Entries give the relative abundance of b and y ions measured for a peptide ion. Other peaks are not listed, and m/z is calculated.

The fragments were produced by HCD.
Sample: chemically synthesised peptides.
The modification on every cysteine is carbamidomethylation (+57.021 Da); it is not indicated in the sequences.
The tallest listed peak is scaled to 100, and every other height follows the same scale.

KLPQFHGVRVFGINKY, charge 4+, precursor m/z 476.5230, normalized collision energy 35
[
182.081:100.0% (y1)
242.186:15.4% (b2)
310.176:100.0% (y2)
424.219:11.5% (y3)
430.575:7.7% (y11^3)
456.263:3.8% (b12^3)
554.635:88.5% (y14^3)
576.830:19.2% (y10^2)
592.330:7.7% (y15^3)
594.325:3.8% (y5)
645.359:19.2% (y11^2)
683.891:11.5% (b12^2)
718.893:23.1% (y12^2)
740.433:3.8% (b13^2)
782.923:11.5% (y13^2)
831.449:3.8% (y14^2)
]

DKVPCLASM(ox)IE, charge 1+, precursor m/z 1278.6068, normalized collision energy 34
[
244.129:11.0% (b2)
261.145:4.0% (y2)
343.198:22.0% (b3)
408.180:5.0% (y3)
440.250:4.0% (b4)
495.212:6.0% (y4)
566.249:4.0% (y5)
600.281:11.0% (b5)
679.333:9.0% (y6)
713.365:32.0% (b6)
784.402:39.0% (b7)
871.434:18.0% (b8)
936.417:100.0% (y8)
1018.470:13.0% (b9)
1035.485:5.0% (y9)
1131.554:9.0% (b10)
1163.580:4.0% (y10)
]

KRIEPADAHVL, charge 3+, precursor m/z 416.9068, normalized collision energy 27
[
132.102:11.0% (y1)
231.170:19.0% (y2)
264.169:19.0% (b4^2)
277.650:2.0% (y5^2)
285.203:2.0% (b2)
312.695:19.0% (b5^2)
348.214:18.0% (b6^2)
361.695:36.0% (y7^2)
368.229:9.0% (y3)
398.287:2.0% (b3)
405.727:13.0% (b7^2)
439.266:16.0% (y4)
441.246:19.0% (b8^2)
509.775:100.0% (b9^2)
527.330:38.0% (b4)
554.293:46.0% (y5)
559.309:15.0% (b10^2)
560.809:5.0% (y10^2)
625.330:25.0% (y6)
695.420:2.0% (b6)
722.383:29.0% (y7)
810.447:7.0% (b7)
881.484:29.0% (b8)
1018.543:1.0% (b9)
]

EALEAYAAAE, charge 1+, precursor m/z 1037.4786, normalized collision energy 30
[
148.060:12.0% (y1)
201.087:48.0% (b2)
219.098:13.0% (y2)
290.135:13.0% (y3)
314.171:100.0% (b3)
361.172:10.0% (y4)
443.214:23.0% (b4)
514.251:47.0% (b5)
524.235:10.0% (y5)
677.314:34.0% (b6)
748.351:29.0% (b7)
819.388:18.0% (b8)
]

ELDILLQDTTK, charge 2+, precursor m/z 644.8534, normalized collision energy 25
[
147.113:3.0% (y1)
243.134:14.0% (b2)
248.160:3.0% (y2)
349.208:4.0% (y3)
358.161:24.0% (b3)
409.735:2.0% (y7^2)
464.235:15.0% (y4)
466.277:2.0% (y8^2)
471.245:18.0% (b4)
584.329:12.0% (b5)
592.294:40.0% (y5)
697.413:3.0% (b6)
705.378:90.0% (y6)
818.462:100.0% (y7)
931.546:19.0% (y8)
1046.573:45.0% (y9)
]

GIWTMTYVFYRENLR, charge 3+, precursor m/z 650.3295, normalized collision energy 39
[
171.113:17.0% (b2)
175.119:82.0% (y1)
288.203:6.0% (y2)
344.198:5.0% (y5^2)
402.246:20.0% (y3)
425.730:5.0% (y6^2)
458.240:5.0% (b4)
499.264:16.0% (y7^2)
531.289:12.0% (y4)
548.799:24.0% (y8^2)
630.330:22.0% (y9^2)
680.854:65.0% (y10^2)
746.374:63.0% (y11^2)
796.898:100.0% (y12^2)
889.938:46.0% (y13^2)
997.521:5.0% (y7)
]